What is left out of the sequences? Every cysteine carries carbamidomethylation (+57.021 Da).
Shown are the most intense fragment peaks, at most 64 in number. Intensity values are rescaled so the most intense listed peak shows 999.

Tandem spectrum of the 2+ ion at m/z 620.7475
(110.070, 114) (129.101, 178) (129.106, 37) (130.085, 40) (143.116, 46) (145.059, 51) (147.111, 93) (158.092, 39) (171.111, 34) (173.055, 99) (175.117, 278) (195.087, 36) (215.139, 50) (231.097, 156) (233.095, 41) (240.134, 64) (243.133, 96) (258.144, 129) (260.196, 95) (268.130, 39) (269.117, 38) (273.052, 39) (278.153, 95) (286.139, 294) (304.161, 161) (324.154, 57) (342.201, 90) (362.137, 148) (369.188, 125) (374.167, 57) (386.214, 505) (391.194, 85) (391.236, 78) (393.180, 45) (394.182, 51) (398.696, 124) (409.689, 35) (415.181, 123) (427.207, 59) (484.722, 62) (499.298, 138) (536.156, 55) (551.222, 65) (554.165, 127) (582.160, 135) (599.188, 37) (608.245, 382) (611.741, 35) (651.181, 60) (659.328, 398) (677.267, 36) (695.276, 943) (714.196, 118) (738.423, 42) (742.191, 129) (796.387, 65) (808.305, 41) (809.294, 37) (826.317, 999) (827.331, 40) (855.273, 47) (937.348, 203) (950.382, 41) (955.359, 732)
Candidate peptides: {"DGLEMSGCSER": "99%"}
Modifications: only the fixed ones | Elemental formula: C46H77N15O21S2 | Share of listed intensity explained: 55% | Protein match: Tectonin beta-propeller repeat-containing protein 2 (TECPR2, O15040) | Protein positions: 364-374 | Taxon: Homo sapiens | Order taken from the database: D1-G2
Fragment assignments:
143.116  GL-28 internal
145.059  a2
158.092  y1-17
171.111  GL internal
173.055  b2
175.117  y1
215.139  LE-28 internal
243.133  LE internal
258.144  a3
268.130  b3-18
286.139  b3
304.161  y2
374.167  y3-17
391.194  y3
415.181  b4
551.222  y4
608.245  y5
611.741  precursor-18(2+)
677.267  y6-18
695.276  y6
808.305  y7-18
809.294  y7-17
826.317  y7
955.359  y8

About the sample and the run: Source organism: Homo sapiens. The sample: clinical group: histologically normal; time: adult; material: testis; extract: basic reversed-phase peptide fractionation; method: basic reversed-phase fractionation, LTQ Orbitrap Elite; fraction: 13. Digest: trypsin. Ion dissociation was performed by HCD.